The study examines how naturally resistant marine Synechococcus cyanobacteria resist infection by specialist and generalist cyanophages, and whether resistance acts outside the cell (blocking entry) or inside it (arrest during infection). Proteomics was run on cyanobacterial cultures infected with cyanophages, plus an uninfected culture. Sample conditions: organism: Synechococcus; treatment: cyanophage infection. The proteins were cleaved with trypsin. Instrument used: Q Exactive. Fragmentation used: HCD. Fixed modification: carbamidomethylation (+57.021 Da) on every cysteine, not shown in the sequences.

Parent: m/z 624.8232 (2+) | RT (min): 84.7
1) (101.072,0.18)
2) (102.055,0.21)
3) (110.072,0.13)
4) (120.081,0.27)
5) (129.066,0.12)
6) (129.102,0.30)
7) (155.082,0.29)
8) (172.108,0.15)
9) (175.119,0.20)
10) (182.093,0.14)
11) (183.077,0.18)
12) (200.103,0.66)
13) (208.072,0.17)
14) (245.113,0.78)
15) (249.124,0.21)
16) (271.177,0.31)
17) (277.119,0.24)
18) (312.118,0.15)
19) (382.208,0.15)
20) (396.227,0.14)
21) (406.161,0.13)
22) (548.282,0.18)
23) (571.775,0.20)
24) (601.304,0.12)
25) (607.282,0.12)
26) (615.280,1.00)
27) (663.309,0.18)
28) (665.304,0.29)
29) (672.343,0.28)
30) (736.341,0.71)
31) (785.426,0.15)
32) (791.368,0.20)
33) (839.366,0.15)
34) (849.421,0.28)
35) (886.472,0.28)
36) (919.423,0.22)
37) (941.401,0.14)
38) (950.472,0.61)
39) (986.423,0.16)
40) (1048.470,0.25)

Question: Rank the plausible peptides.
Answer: {"AGAVTIATNM[Oxidation]AGR": "99%"}

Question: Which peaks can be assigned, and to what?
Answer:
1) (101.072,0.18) a2
2) (102.055,0.21) unknown
3) (110.072,0.13) unknown
4) (120.081,0.27) unknown
5) (129.066,0.12) b2
6) (129.102,0.30) unknown
7) (155.082,0.29) unknown
8) (172.108,0.15) a3
9) (175.119,0.20) y1
10) (182.093,0.14) b3-H2O
11) (183.077,0.18) unknown
12) (200.103,0.66) b3
13) (208.072,0.17) unknown
14) (245.113,0.78) unknown
15) (249.124,0.21) unknown
16) (271.177,0.31) unknown
17) (277.119,0.24) unknown
18) (312.118,0.15) unknown
19) (382.208,0.15) b5-H2O
20) (396.227,0.14) unknown
21) (406.161,0.13) unknown
22) (548.282,0.18) unknown
23) (571.775,0.20) unknown
24) (601.304,0.12) y6-CH4SO
25) (607.282,0.12) unknown
26) (615.280,1.00) unknown
27) (663.309,0.18) unknown
28) (665.304,0.29) y6
29) (672.343,0.28) y7-CH4SO
30) (736.341,0.71) y7
31) (785.426,0.15) y8-CH4SO
32) (791.368,0.20) unknown
33) (839.366,0.15) unknown
34) (849.421,0.28) y8
35) (886.472,0.28) y9-CH4SO
36) (919.423,0.22) unknown
37) (941.401,0.14) unknown
38) (950.472,0.61) y9
39) (986.423,0.16) unknown
40) (1048.470,0.25) unknown